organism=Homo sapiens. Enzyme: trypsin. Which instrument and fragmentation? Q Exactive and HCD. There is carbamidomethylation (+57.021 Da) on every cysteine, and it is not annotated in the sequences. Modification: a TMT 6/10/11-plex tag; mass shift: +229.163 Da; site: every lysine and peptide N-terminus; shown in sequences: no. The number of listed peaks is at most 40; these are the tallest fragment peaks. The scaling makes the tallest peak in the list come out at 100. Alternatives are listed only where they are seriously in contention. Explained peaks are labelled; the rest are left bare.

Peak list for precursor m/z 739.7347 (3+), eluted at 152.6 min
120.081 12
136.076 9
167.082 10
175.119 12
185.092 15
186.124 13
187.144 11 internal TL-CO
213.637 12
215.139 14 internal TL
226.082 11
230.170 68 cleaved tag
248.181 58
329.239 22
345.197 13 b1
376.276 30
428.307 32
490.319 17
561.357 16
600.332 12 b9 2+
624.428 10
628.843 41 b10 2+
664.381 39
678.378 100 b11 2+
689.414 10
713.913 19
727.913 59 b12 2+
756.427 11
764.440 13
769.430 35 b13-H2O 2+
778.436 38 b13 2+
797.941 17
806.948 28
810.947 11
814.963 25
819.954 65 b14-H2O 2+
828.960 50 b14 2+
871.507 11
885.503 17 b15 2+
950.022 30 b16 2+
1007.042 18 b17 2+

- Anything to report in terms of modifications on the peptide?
  No, none.

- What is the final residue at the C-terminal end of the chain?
  Serine (S)

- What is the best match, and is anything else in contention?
  DTLTSRPAQGVVTTLENVS
ID confidence: firm, 99%

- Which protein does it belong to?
  Fibronectin (FN1, P02751), residues 1888 to 1906.

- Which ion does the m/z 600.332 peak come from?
  m/z 600.332 represents b9 2+, namely the first 9 residues (DTLTSRPAQ), charge 2+.